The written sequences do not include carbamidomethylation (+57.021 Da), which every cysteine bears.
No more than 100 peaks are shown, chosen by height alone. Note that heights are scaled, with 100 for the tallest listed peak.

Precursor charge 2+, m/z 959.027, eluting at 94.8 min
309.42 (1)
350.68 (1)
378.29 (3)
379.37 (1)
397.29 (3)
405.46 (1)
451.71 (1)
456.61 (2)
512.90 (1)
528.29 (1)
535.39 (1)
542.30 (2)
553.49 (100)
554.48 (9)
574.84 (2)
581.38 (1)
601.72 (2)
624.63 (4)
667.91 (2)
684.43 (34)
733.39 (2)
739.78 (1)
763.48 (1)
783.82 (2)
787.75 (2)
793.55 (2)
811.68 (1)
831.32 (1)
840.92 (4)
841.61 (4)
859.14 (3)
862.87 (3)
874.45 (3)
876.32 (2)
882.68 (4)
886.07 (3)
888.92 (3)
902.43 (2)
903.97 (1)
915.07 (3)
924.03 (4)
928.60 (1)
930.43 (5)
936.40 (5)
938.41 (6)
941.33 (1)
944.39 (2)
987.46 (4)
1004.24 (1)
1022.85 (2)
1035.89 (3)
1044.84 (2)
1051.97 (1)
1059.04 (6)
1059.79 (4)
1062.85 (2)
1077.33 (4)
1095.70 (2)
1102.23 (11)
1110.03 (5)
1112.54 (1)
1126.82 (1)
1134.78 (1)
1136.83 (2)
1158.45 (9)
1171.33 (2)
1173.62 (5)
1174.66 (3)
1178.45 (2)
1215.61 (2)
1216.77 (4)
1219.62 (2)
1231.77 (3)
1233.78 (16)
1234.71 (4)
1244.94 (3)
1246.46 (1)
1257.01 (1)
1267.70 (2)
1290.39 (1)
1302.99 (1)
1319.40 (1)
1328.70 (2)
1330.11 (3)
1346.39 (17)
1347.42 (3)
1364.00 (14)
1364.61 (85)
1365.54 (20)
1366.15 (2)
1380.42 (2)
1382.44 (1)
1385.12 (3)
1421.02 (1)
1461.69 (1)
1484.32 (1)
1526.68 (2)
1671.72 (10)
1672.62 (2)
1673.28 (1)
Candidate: TIIMLTADAFGVMPPIAR (99%)
Mods: none
Theoretical neutral mass: 1916.0264 Da
Share of listed intensity explained: 56%
Bond coverage: 5 of 17
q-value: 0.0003
Order taken from the database: T1-A7, D8-A9, F10-V12, P14-I16, A17-R18
Peaks accounted for: 553.49 y(5); 1364.61 b(13); 684.43 y(6); 1365.54 b(13) 13C; 1233.78 b(12); 1671.72 b(16); 930.43 b(9); 1173.62 y(11); 987.46 y(9); 1234.71 b(12) 13C; 841.61 b(8)-H2O; 1174.66 y(11) 13C; 1672.62 b(16) 13C

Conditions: Recorded for this sample: material: root nodule bacteroids. Proteins were digested with trypsin. Instrument: LTQ Orbitrap; fragmentation: CID. Fragment tolerance: 0.5 m/z.